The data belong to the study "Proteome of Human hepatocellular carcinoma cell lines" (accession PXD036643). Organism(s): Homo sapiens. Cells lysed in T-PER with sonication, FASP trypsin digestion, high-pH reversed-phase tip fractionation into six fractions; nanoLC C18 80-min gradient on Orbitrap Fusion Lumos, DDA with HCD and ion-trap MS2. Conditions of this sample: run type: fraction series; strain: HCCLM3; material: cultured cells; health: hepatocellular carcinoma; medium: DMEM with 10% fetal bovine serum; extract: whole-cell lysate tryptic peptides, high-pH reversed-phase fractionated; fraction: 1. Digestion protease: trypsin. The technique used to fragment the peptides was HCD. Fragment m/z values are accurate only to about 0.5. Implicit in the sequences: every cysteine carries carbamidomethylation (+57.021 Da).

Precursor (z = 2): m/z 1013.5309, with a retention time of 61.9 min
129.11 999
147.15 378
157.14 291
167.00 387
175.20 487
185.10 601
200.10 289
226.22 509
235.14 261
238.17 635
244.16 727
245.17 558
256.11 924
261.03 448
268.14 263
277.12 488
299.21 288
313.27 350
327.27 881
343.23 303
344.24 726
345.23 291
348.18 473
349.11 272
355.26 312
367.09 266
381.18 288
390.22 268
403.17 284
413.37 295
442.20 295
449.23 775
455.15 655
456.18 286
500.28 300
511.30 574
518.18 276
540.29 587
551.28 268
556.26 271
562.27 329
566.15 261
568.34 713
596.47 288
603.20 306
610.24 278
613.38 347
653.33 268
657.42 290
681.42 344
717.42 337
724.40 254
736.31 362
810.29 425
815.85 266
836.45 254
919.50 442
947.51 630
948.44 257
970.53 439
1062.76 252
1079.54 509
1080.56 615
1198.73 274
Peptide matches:
#1 PSAAQLLEHPFVSSITSNK (confidence 99%)
Mods: none
Formula: C90H144N24O29
Calculated monoisotopic mass: 2025.0531 Da
Precursor mass error: -2.9 ppm
Order not shown by the fragments: P1-S2, P10-F11
Annotated peaks:
- 129.11: y(1)-H2O
- 147.15: y(1)
- 157.14: a(2)
- 167.00: b(2)-H2O
- 185.10: b(2)
- 238.17: b(3)-H2O
- 256.11: b(3)
- 261.03: y(2)
- 299.21: a(4)
- 327.27: b(4)
- 348.18: y(3)
- 449.23: y(4)
- 455.15: b(5)
- 540.29: y(10)^2 or a(6)
- 551.28: b(6)-NH3
- 562.27: y(5)
- 568.34: b(6)
- 596.47: b(11)^2
- 653.33: a(7)
- 681.42: b(7)
- 736.31: y(7)
- 810.29: b(8)
- 947.51: b(9)
- 948.44: b(9) iso1
- 1079.54: y(10)